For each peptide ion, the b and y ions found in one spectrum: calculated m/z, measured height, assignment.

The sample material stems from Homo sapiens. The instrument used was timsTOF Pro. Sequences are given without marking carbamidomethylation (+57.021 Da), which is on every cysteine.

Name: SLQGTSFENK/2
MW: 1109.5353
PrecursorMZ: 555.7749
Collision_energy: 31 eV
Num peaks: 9
329.182 86 b3
386.203 60 b4
390.198 63 y3
537.267 78 y4
574.283 62 b6
624.299 60 y5
725.346 58 y6
782.368 100 y7
910.427 65 y8

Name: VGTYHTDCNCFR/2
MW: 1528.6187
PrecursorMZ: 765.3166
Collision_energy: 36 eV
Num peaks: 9
482.218 65 y3
558.267 63 b5
596.261 60 y4
659.315 71 b6
756.292 100 y5
774.342 34 b7
871.319 27 y6
972.366 42 y7
1109.425 38 y8

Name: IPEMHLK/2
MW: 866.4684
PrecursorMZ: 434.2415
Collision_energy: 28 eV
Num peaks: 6
260.197 69 y2
397.256 84 y3
528.296 45 y4
608.286 61 b5
657.339 100 y5
754.392 55 y6

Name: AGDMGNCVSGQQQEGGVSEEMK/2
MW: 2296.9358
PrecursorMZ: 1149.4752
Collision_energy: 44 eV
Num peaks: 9
623.271 100 y5
706.228 58 b7
805.297 63 b8
836.382 49 y8
965.424 93 y9
1077.409 73 b11
1205.467 100 b12
1333.526 68 b13
1493.654 48 y14

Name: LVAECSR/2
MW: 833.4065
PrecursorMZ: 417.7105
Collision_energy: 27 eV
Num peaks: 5
422.182 77 y3
551.224 78 y4
622.261 66 y5
660.302 90 b6
721.330 100 y6

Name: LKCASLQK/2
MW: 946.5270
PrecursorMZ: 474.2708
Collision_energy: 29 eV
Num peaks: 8
242.186 40 b2
275.171 46 y2
402.217 29 b3
475.287 27 y4
546.325 15 y5
560.286 18 b5
706.355 100 y6
834.450 33 y7

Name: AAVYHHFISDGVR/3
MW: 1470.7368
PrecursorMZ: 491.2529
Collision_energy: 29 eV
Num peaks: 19
331.209 70 y3
405.213 53 b4
413.703 19 b7++
446.236 25 y4
465.743 30 y8++
533.268 44 y5
534.273 73 y9++
542.272 35 b5
615.804 2 y10++
646.352 55 y6
649.320 20 b12++
665.339 33 y11++
679.331 42 b6
700.857 33 y12++
793.420 100 y7
826.399 17 b7
930.479 81 y8
939.484 23 b8
1067.538 20 y9

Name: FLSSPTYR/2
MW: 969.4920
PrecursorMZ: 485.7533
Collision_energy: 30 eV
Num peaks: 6
261.160 50 b2
439.230 57 y3
536.283 52 y4
623.315 31 y5
710.347 100 y6
823.431 17 y7

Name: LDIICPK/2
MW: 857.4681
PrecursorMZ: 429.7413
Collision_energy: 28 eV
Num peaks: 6
244.166 10 y2
342.202 20 b3
404.196 27 y3
517.280 29 y4
630.364 38 y5
745.391 100 y6

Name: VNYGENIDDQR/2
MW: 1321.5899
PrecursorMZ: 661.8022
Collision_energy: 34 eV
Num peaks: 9
303.178 69 y2
418.204 26 y3
533.231 28 y4
646.315 92 y5
760.358 54 y6
790.373 76 b7
889.401 39 y7
946.422 100 y8
1109.486 53 y9